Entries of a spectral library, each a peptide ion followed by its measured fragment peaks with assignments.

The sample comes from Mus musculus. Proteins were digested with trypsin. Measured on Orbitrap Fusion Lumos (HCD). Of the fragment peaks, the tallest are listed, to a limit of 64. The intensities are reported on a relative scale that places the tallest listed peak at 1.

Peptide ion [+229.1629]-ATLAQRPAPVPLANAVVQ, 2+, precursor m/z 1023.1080
m/z: 138.055 Int.: 0.030
m/z: 147.076 Int.: 0.117 y1
m/z: 178.199 Int.: 0.332
m/z: 178.206 Int.: 0.289
m/z: 186.087 Int.: 0.044 internal-AN
m/z: 211.144 Int.: 0.032 internal-PL
m/z: 230.170 Int.: 0.267 tag ion
m/z: 246.144 Int.: 0.079 y2
m/z: 257.124 Int.: 0.030 internal-ANA
m/z: 273.212 Int.: 0.049 a1
m/z: 282.182 Int.: 0.031 internal-PLA
m/z: 285.156 Int.: 0.030 internal-NAV
m/z: 301.207 Int.: 0.071 b1
m/z: 374.261 Int.: 0.028 a2
m/z: 376.276 Int.: 0.079
m/z: 396.224 Int.: 0.040 internal-PLAN
m/z: 402.255 Int.: 0.048 b2
m/z: 467.261 Int.: 0.089 internal-PLANA
m/z: 515.339 Int.: 0.065 b3
m/z: 519.817 Int.: 0.049
m/z: 586.376 Int.: 0.088 b4
m/z: 603.879 Int.: 0.087
m/z: 617.876 Int.: 0.072 b10(2+)
m/z: 666.403 Int.: 0.056 b11(2+)
m/z: 708.949 Int.: 0.080
m/z: 714.434 Int.: 0.043 b5
m/z: 722.945 Int.: 0.196 b12(2+)
m/z: 731.459 Int.: 0.038
m/z: 744.468 Int.: 0.047
m/z: 758.464 Int.: 0.310 b13(2+)
m/z: 793.474 Int.: 0.031
m/z: 801.488 Int.: 0.157
m/z: 806.974 Int.: 0.034 b14-NH3(2+)
m/z: 814.991 Int.: 0.030
m/z: 815.485 Int.: 1.000 b14(2+)
m/z: 825.514 Int.: 0.028
m/z: 828.506 Int.: 0.041
m/z: 837.006 Int.: 0.312
m/z: 851.004 Int.: 0.641 b15(2+)
m/z: 853.508 Int.: 0.105 b6-NH3
m/z: 870.534 Int.: 0.061 b6
m/z: 878.029 Int.: 0.068
m/z: 886.540 Int.: 0.127
m/z: 900.538 Int.: 0.215 b16(2+)
m/z: 1105.672 Int.: 0.028
m/z: 1135.680 Int.: 0.038 b9
m/z: 1206.751 Int.: 0.270 a10
m/z: 1217.719 Int.: 0.103 b10-NH3
m/z: 1234.746 Int.: 0.195 b10
m/z: 1416.889 Int.: 0.072
m/z: 1487.923 Int.: 0.099 a13
m/z: 1515.911 Int.: 0.030 b13
m/z: 1530.873 Int.: 0.054 y15
m/z: 1531.021 Int.: 0.032
m/z: 1601.966 Int.: 0.034 a14
m/z: 1613.943 Int.: 0.029
m/z: 1629.972 Int.: 0.043 b14
m/z: 1673.005 Int.: 0.108
m/z: 1717.029 Int.: 0.029
m/z: 1745.005 Int.: 0.039 y17
m/z: 1772.069 Int.: 0.146
m/z: 1871.124 Int.: 0.034
m/z: 1887.075 Int.: 0.060
m/z: 1890.082 Int.: 0.032
Assignment confidence: very strong, 99%

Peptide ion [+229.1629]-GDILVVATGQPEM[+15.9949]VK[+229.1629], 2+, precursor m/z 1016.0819
m/z: 178.204 Int.: 0.027
m/z: 227.103 Int.: 0.026 internal-PE
m/z: 230.170 Int.: 0.237 tag ion
m/z: 260.205 Int.: 0.019
m/z: 273.213 Int.: 0.040
m/z: 287.192 Int.: 0.034 b1
m/z: 301.244 Int.: 0.023
m/z: 310.140 Int.: 0.036
m/z: 330.234 Int.: 0.049
m/z: 374.139 Int.: 0.035 internal-PEM[+15.9949]
m/z: 376.276 Int.: 0.301 y1
m/z: 401.216 Int.: 0.018
m/z: 402.219 Int.: 0.739 b2
m/z: 475.345 Int.: 0.125 y2
m/z: 487.309 Int.: 0.112 a3
m/z: 514.320 Int.: 0.032
m/z: 515.304 Int.: 0.518 b3
m/z: 558.382 Int.: 0.218 y3-CH4SO
m/z: 600.393 Int.: 0.150 a4
m/z: 622.381 Int.: 0.040 y3
m/z: 627.349 Int.: 0.020
m/z: 628.388 Int.: 1.000 b4
m/z: 630.359 Int.: 0.021
m/z: 687.425 Int.: 0.026 y4-CH4SO
m/z: 699.461 Int.: 0.169 a5
m/z: 726.460 Int.: 0.023
m/z: 727.456 Int.: 0.945 b5
m/z: 784.478 Int.: 0.752 y5-CH4SO
m/z: 798.530 Int.: 0.095 a6
m/z: 826.525 Int.: 0.550 b6
m/z: 848.476 Int.: 0.148 y5
m/z: 869.567 Int.: 0.018 a7
m/z: 895.510 Int.: 0.051
m/z: 897.562 Int.: 0.305 b7
m/z: 912.536 Int.: 0.036 y6-CH4SO
m/z: 941.065 Int.: 0.052
m/z: 943.543 Int.: 0.022
m/z: 954.584 Int.: 0.022
m/z: 969.558 Int.: 0.162 y7-CH4SO
m/z: 970.615 Int.: 0.018 a8
m/z: 975.078 Int.: 0.041
m/z: 980.599 Int.: 0.045 b8-H2O
m/z: 984.083 Int.: 0.489 precursor-CH4SO(2+)
m/z: 998.609 Int.: 0.110 b8
m/z: 1008.571 Int.: 0.026
m/z: 1033.556 Int.: 0.032 y7
m/z: 1037.620 Int.: 0.049 b9-H2O
m/z: 1055.629 Int.: 0.073 b9
m/z: 1070.606 Int.: 0.168 y8-CH4SO
m/z: 1072.657 Int.: 0.104
m/z: 1123.631 Int.: 0.018
m/z: 1134.604 Int.: 0.033 y8
m/z: 1141.643 Int.: 0.245 y9-CH4SO
m/z: 1155.694 Int.: 0.047 a10
m/z: 1183.690 Int.: 0.202 b10
m/z: 1205.641 Int.: 0.049 y9
m/z: 1240.712 Int.: 0.189 y10-CH4SO
m/z: 1304.711 Int.: 0.038 y10
m/z: 1339.780 Int.: 0.088 y11-CH4SO
m/z: 1409.786 Int.: 0.031 b12
m/z: 1452.864 Int.: 0.048 y12-CH4SO
m/z: 1565.946 Int.: 0.021 y13-CH4SO
m/z: 1810.031 Int.: 0.032
m/z: 1813.042 Int.: 0.035
Assignment confidence: very strong, 99%

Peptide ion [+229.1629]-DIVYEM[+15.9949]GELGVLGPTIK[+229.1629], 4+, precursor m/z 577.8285
m/z: 120.081 Int.: 0.090
m/z: 136.076 Int.: 0.310 imm(Y)
m/z: 171.113 Int.: 0.086 internal-LG
m/z: 178.198 Int.: 0.172
m/z: 178.204 Int.: 0.537
m/z: 183.149 Int.: 0.066
m/z: 211.144 Int.: 0.067
m/z: 230.170 Int.: 0.320 tag ion
m/z: 256.130 Int.: 0.084 internal-GPT
m/z: 278.150 Int.: 0.120
m/z: 300.119 Int.: 0.109
m/z: 334.107 Int.: 0.069 internal-EM[+15.9949]G
m/z: 344.234 Int.: 0.136 y4(2+)
m/z: 345.197 Int.: 0.141 b1
m/z: 364.205 Int.: 0.055
m/z: 376.276 Int.: 1.000 y1
m/z: 392.271 Int.: 0.091
m/z: 400.276 Int.: 0.382
m/z: 407.193 Int.: 0.061
m/z: 430.287 Int.: 0.119 a2
m/z: 458.282 Int.: 0.327 b2
m/z: 473.329 Int.: 0.140
m/z: 489.360 Int.: 0.527 y2
m/z: 494.308 Int.: 0.076
m/z: 505.319 Int.: 0.090
m/z: 506.314 Int.: 0.295
m/z: 529.356 Int.: 0.062 a3
m/z: 546.288 Int.: 0.085
m/z: 557.350 Int.: 0.697 b3
m/z: 560.397 Int.: 0.211
m/z: 590.408 Int.: 0.358 y3
m/z: 600.391 Int.: 0.080
m/z: 607.392 Int.: 0.092
m/z: 612.355 Int.: 0.332
m/z: 619.361 Int.: 0.188
m/z: 619.398 Int.: 0.245
m/z: 649.374 Int.: 0.085
m/z: 687.461 Int.: 0.204 y4
m/z: 692.418 Int.: 0.061 a4
m/z: 697.418 Int.: 0.087
m/z: 720.413 Int.: 0.366 b4
m/z: 726.399 Int.: 0.728
m/z: 726.471 Int.: 0.073 y5-H2O
m/z: 727.402 Int.: 0.737
m/z: 736.436 Int.: 0.110
m/z: 744.482 Int.: 0.251 y5
m/z: 762.453 Int.: 0.056
m/z: 805.500 Int.: 0.061
m/z: 806.502 Int.: 0.073
m/z: 839.485 Int.: 0.057
m/z: 849.455 Int.: 0.302 b5
m/z: 857.567 Int.: 0.068 y6
m/z: 864.493 Int.: 0.160
m/z: 892.531 Int.: 0.105
m/z: 893.532 Int.: 0.150
m/z: 995.536 Int.: 0.120
m/z: 1054.520 Int.: 0.057
m/z: 1074.628 Int.: 0.061
m/z: 1159.719 Int.: 0.055
m/z: 1160.717 Int.: 0.082
m/z: 1182.557 Int.: 0.075 b8
m/z: 1183.560 Int.: 0.112
m/z: 1187.721 Int.: 0.060
m/z: 1188.719 Int.: 0.094
Assignment confidence: very strong, 99%

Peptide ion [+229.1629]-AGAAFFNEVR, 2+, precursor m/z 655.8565
m/z: 120.081 Int.: 0.381 imm(F)
m/z: 136.076 Int.: 0.039
m/z: 142.097 Int.: 0.044
m/z: 158.092 Int.: 0.109 y1-NH3
m/z: 173.150 Int.: 0.029
m/z: 175.119 Int.: 0.490 y1
m/z: 176.159 Int.: 0.024
m/z: 178.200 Int.: 0.280
m/z: 178.207 Int.: 0.057
m/z: 186.153 Int.: 0.031
m/z: 188.160 Int.: 0.065
m/z: 201.124 Int.: 0.029
m/z: 226.082 Int.: 0.029 internal-NE-H2O
m/z: 230.170 Int.: 0.511 tag ion
m/z: 230.179 Int.: 0.023
m/z: 244.093 Int.: 0.074 internal-NE
m/z: 257.161 Int.: 0.101 y2-NH3
m/z: 262.119 Int.: 0.089 internal-FN
m/z: 273.213 Int.: 0.166 a1
m/z: 274.188 Int.: 0.646 y2
m/z: 301.208 Int.: 0.187 b1
m/z: 347.172 Int.: 0.030 internal-GAAF
m/z: 358.229 Int.: 0.155 b2
m/z: 368.193 Int.: 0.029
m/z: 373.187 Int.: 0.028
m/z: 374.135 Int.: 0.040
m/z: 376.276 Int.: 0.135
m/z: 391.161 Int.: 0.051 internal-FNE
m/z: 401.271 Int.: 0.104 a3
m/z: 403.231 Int.: 0.049 y3
m/z: 409.187 Int.: 0.030 internal-FFN
m/z: 429.266 Int.: 0.259 b3
m/z: 466.246 Int.: 0.024
m/z: 472.309 Int.: 0.082 a4
m/z: 494.240 Int.: 0.037
m/z: 500.246 Int.: 0.087 y4-NH3
m/z: 500.303 Int.: 0.597 b4
m/z: 517.273 Int.: 0.043 y4
m/z: 519.267 Int.: 0.043
m/z: 538.228 Int.: 0.025 internal-FFNE
m/z: 619.377 Int.: 0.175 a5
m/z: 647.312 Int.: 0.027 y5-NH3
m/z: 647.372 Int.: 0.897 b5
m/z: 664.341 Int.: 0.074 y5
m/z: 766.445 Int.: 0.094 a6
m/z: 794.440 Int.: 0.404 b6
m/z: 811.409 Int.: 0.082 y6
m/z: 811.467 Int.: 0.030
m/z: 880.488 Int.: 0.067 a7
m/z: 882.446 Int.: 0.120 y7
m/z: 908.415 Int.: 0.023
m/z: 908.482 Int.: 0.418 b7
m/z: 953.482 Int.: 0.072 y8
m/z: 993.473 Int.: 0.026 y9-NH3
m/z: 1009.530 Int.: 0.162 a8
m/z: 1010.505 Int.: 0.369 y9
m/z: 1020.497 Int.: 0.034 b8-NH3
m/z: 1037.525 Int.: 0.389 b8
m/z: 1081.542 Int.: 0.331
m/z: 1135.553 Int.: 0.104
m/z: 1136.557 Int.: 0.132
m/z: 1152.579 Int.: 0.251
m/z: 1153.576 Int.: 1.000
m/z: 1156.585 Int.: 0.642
Assignment confidence: very strong, 99%

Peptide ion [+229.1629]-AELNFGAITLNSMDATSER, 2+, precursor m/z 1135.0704
m/z: 120.081 Int.: 0.106 imm(F)
m/z: 136.076 Int.: 0.060
m/z: 138.055 Int.: 0.089
m/z: 143.118 Int.: 0.057
m/z: 175.119 Int.: 0.245 y1
m/z: 178.203 Int.: 0.938
m/z: 183.149 Int.: 0.065
m/z: 186.153 Int.: 0.056
m/z: 230.170 Int.: 0.979 tag ion
m/z: 269.125 Int.: 0.068
m/z: 273.213 Int.: 0.241 a1
m/z: 301.207 Int.: 0.307 b1
m/z: 331.218 Int.: 0.064
m/z: 374.168 Int.: 0.063 y3-NH3
m/z: 376.276 Int.: 0.379
m/z: 402.255 Int.: 0.323 a2
m/z: 430.250 Int.: 0.847 b2
m/z: 433.298 Int.: 0.106
m/z: 473.329 Int.: 0.243
m/z: 475.216 Int.: 0.058 y4-NH3
m/z: 488.256 Int.: 0.058
m/z: 515.340 Int.: 0.161 a3
m/z: 543.335 Int.: 0.275 b3
m/z: 545.270 Int.: 0.083 y5-H2O
m/z: 546.252 Int.: 0.060 y5-NH3
m/z: 563.279 Int.: 1.000 y5
m/z: 587.324 Int.: 0.084
m/z: 629.384 Int.: 0.098 a4
m/z: 657.378 Int.: 0.585 b4
m/z: 678.304 Int.: 0.072 y6
m/z: 680.366 Int.: 0.073
m/z: 686.393 Int.: 0.066
m/z: 776.452 Int.: 0.161 a5
m/z: 804.445 Int.: 0.244 b5
m/z: 861.467 Int.: 0.431 b6
m/z: 896.378 Int.: 0.088 y8
m/z: 904.509 Int.: 0.217 a7
m/z: 915.480 Int.: 0.082 b7-NH3
m/z: 932.504 Int.: 0.516 b7
m/z: 934.524 Int.: 0.062
m/z: 993.396 Int.: 0.083 y9-NH3
m/z: 1010.421 Int.: 0.123 y9
m/z: 1017.594 Int.: 0.059 a8
m/z: 1045.588 Int.: 0.290 b8
m/z: 1102.608 Int.: 0.060
m/z: 1103.119 Int.: 0.111
m/z: 1123.505 Int.: 0.169 y10
m/z: 1126.069 Int.: 0.077 precursor-H2O(2+)
m/z: 1126.556 Int.: 0.090 precursor-NH3(2+)
m/z: 1128.626 Int.: 0.107 b9-H2O
m/z: 1146.637 Int.: 0.175 b9
m/z: 1206.538 Int.: 0.062 y11-H2O
m/z: 1224.552 Int.: 0.310 y11
m/z: 1241.716 Int.: 0.056 b10-H2O
m/z: 1268.704 Int.: 0.056
m/z: 1337.638 Int.: 0.200 y12
m/z: 1408.677 Int.: 0.127 y13
m/z: 1465.697 Int.: 0.494 y14
m/z: 1593.209 Int.: 0.058
m/z: 1612.765 Int.: 0.295 y15
m/z: 1706.860 Int.: 0.111 b14
m/z: 1726.807 Int.: 0.225 y16
m/z: 1839.888 Int.: 0.159 y17
m/z: 1968.931 Int.: 0.080 y18
Assignment confidence: very strong, 99%